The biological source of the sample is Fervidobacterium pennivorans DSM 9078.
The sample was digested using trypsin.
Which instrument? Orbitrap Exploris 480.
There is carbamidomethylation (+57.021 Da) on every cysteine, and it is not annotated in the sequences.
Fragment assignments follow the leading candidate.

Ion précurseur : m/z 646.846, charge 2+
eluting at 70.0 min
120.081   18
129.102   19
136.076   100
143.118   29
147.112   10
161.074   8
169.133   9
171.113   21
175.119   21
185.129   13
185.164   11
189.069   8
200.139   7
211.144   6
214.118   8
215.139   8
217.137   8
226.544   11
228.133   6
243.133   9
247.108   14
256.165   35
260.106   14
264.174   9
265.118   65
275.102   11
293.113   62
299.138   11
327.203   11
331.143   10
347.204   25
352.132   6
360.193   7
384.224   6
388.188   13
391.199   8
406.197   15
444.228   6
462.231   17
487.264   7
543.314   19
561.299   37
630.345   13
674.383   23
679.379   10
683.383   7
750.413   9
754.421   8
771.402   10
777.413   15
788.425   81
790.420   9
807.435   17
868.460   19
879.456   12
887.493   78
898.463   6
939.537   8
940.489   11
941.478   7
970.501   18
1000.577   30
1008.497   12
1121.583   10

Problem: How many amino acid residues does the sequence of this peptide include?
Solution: The peptide has 11 residues.

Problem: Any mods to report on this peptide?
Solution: No modifications to list.

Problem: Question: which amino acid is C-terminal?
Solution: Arginine (R).

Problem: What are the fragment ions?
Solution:
175.119	y1+ +R
347.204	y3+ +AT
462.231	y4+ +D
561.299	y5+ +V
674.383	y6+ +I
788.425	y7+ +N
887.493	y8+ +V
1000.577	y9+ +I
293.113	b2+ +EY
406.197	b3+ +I
771.402	y7-NH3+
275.102	b2-H2O+
388.188	b3-H2O+
265.118	a2+
200.139	int. NI-CO
214.118	int. VN
228.133	int. NI
327.203	int. IVN
136.076	imm Y

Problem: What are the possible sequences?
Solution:
- EYIVNIVDATR 0.99
Further peaks fit a co-eluting peptide: GMYYFSPGELK [z=2] - y1+ 147.112, b2+ 189.069, b3+ 352.132, y5+ 543.314, y6+ 630.345, y7+ 777.413